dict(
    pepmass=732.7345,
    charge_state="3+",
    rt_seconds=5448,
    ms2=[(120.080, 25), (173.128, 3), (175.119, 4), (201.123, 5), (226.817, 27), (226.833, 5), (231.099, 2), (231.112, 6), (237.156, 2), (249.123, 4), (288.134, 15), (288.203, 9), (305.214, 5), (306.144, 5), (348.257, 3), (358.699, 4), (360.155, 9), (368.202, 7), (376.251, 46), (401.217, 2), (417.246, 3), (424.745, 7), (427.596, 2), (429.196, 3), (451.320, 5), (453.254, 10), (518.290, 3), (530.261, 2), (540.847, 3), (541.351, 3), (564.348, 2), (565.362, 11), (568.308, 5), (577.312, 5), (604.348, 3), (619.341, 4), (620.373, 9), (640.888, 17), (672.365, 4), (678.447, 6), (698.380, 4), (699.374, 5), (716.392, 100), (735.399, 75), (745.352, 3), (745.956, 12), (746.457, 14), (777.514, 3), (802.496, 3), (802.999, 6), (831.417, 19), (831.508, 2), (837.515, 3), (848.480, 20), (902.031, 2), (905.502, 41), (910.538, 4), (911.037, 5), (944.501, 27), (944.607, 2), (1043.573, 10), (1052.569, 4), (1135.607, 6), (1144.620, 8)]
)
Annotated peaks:
* 716.39 = y6
* 735.40 = b4
* 376.25 = b1
* 905.50 = b6
* 944.50 = y8
* 120.08 = imm F
* 848.48 = b5
* 831.42 = y7
* 288.13 = int GFT-H2O
* 1043.57 = y9
* 360.16 = int PFD
* 620.37 = b3
* 288.20 = y2
* 1144.62 = y10
* 1135.61 = b8-H2O
* 231.11 = int FT-H2O
* 699.37 = y6-NH3
* 201.12 = int TV
* 306.14 = int GFT
* 305.21 = tag ion
* 175.12 = y1
* 619.34 = y5
* 698.38 = y6-H2O
* 249.12 = int FT
* 1052.57 = b7
* 358.70 = y6^2
* 173.13 = int TV-CO
* 429.20 = int PTTE
* 518.29 = y4
* 348.26 = a1
* 417.25 = y3
* 530.26 = int PFDLG
* 231.10 = int TE
Peptide: [TMTpro]-APFDLGFTVIDPTTELR - almost certain, 99%
Modified residues: a TMTpro tag on the N-terminus
Theoretical neutral mass: 2195.1799 Da
Precursor mass error: +0.8 ppm
Backbone bonds with an ion: 15 of 16
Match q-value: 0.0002
Observed mass: 2195.182 Da
Order not fixed by the main ion series: P2-F3

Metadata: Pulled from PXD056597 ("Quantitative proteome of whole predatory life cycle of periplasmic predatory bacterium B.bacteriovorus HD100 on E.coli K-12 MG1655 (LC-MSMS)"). The specimen is from Bdellovibrio bacteriovorus HD100. Recorded for this sample: strain: HD100 and K-12 MG1655; material: cell pellet; genotype: wild type; medium: Ca/HEPES buffer. The digest was prepared with trypsin. Acquisition was done on Orbitrap Fusion Lumos.